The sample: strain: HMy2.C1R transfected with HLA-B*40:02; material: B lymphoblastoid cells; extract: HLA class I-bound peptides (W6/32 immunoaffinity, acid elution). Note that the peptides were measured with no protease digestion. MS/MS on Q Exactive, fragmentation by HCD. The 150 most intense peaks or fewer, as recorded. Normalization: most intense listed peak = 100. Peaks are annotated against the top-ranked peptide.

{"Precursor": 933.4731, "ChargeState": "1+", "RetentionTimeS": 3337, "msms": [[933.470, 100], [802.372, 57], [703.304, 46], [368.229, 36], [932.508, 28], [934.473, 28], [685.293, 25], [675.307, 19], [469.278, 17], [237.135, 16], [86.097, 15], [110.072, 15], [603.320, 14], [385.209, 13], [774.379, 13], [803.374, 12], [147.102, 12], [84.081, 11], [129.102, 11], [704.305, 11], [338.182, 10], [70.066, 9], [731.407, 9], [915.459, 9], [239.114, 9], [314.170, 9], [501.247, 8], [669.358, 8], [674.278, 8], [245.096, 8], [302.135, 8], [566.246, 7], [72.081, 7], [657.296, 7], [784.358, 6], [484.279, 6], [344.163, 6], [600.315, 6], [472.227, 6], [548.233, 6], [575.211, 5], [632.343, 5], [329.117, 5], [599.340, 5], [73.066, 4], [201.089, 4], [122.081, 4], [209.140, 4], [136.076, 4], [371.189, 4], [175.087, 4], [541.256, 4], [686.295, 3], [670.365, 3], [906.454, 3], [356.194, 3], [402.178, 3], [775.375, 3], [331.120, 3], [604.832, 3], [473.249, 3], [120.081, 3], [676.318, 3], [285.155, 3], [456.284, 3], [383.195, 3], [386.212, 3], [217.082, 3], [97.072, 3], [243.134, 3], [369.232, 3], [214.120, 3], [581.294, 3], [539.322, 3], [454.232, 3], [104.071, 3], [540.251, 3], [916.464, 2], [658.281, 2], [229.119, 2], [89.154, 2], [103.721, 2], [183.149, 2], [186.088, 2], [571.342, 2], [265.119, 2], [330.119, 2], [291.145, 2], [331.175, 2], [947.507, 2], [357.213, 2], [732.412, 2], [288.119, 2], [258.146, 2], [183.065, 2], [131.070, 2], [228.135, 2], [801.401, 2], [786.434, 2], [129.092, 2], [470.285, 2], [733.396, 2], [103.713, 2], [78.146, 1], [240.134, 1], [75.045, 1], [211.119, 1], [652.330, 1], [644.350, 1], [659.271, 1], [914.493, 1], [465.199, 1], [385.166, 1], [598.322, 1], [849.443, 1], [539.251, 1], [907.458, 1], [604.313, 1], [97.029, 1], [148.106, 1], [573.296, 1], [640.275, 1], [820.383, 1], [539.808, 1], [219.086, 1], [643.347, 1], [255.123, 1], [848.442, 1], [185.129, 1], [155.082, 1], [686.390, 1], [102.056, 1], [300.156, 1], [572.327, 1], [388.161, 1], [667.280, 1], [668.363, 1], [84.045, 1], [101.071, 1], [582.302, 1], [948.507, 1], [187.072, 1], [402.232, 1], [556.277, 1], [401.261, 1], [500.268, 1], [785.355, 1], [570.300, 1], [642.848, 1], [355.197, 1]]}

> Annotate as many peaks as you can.
m/z 368.23: y3
m/z 469.28: y4
m/z 632.34: y5
m/z 731.41: y6
m/z 302.14: b3
m/z 465.20: b4
m/z 566.25: b5
m/z 703.30: b6
m/z 802.37: b7
m/z 548.23: b5-H2O
m/z 685.29: b6-H2O
m/z 784.36: b7-H2O
m/z 675.31: a6
m/z 774.38: a7
m/z 915.46: precursor-H2O
m/z 933.47: precursor
m/z 209.14: internal HV-CO
m/z 211.12: internal TH-CO
m/z 237.14: internal HV
m/z 239.11: internal TH
m/z 265.12: internal YT
m/z 338.18: internal THV
m/z 402.18: internal YTH
m/z 501.25: internal VYTH
m/z 72.08: Imm-V
m/z 86.10: Imm-L/I
m/z 110.07: Imm-H
m/z 136.08: Imm-Y
m/z 369.23: y3 iso1
m/z 470.29: y4 iso1
m/z 686.30: b6-H2O iso1
m/z 704.31: b6 iso1
m/z 732.41: y6 iso1
m/z 785.36: b7-H2O iso1
m/z 803.37: b7 iso1
m/z 916.46: precursor-H2O iso1
m/z 934.47: precursor iso1

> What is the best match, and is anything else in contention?
SDVYTHVL
Probability correct: 90%
Not ruled out: nothing close

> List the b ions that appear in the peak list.
b3, b4, b5, b6 and b7.

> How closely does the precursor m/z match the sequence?
By calculation the m/z is 933.4676, which means an error of +5.9 ppm.